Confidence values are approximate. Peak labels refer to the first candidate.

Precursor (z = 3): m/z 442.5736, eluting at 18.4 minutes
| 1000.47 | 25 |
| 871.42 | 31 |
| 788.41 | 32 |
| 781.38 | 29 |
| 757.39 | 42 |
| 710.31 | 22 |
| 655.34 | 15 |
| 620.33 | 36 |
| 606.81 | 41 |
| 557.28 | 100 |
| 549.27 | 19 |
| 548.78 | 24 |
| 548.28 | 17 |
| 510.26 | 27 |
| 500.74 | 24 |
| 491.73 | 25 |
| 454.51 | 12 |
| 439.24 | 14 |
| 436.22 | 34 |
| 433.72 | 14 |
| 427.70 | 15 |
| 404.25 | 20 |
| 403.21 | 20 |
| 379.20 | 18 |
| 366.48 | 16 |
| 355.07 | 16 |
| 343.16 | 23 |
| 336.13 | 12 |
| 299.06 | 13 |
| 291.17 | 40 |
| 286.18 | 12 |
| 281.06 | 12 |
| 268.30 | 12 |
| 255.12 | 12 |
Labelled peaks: 291.17 [y3]; 404.25 [y4]; 620.33 [y6]; 757.39 [y7]; 379.20 [y7++]; 871.42 [y8]; 436.22 [y8++]; 1000.47 [y9]; 500.74 [y9++]; 557.28 [y10++]; 606.81 [y11++]; 427.70 [y8-NH3++]; 491.73 [y9-H2O++]; 548.28 [y10-H2O++]; 548.78 [y10-NH3++]
Suggested sequence: IVLENHTDISGK
Reliability: 0.99
Chemical formula: C57H96N16O20; Monoisotopic mass: 1324.6987 Da; Precursor mass error: +0.2 ppm; Matched intensity: 60%; Backbone bonds with an ion: 8 of 11; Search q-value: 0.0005; Protein match: Magnesium-transporting ATPase, P-type 1 (mgtA, P0ABB9); Protein's organism: Escherichia coli; Order not fixed by the main ion series: T7-D8, S10-K12

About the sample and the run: Origin (species): Escherichia coli. Anti-FLAG co-IP eluates in SLS, reduced with TCEP, alkylated with iodoacetamide, SP3 trypsin digestion, C18 cleanup; nanoLC C18 40 min gradient on Orbitrap Exploris 480, data-dependent MS/MS. Sample details: extract: anti-FLAG magnetic bead pull-down. Digest: trypsin. Instrument for these spectra: Orbitrap Exploris 480.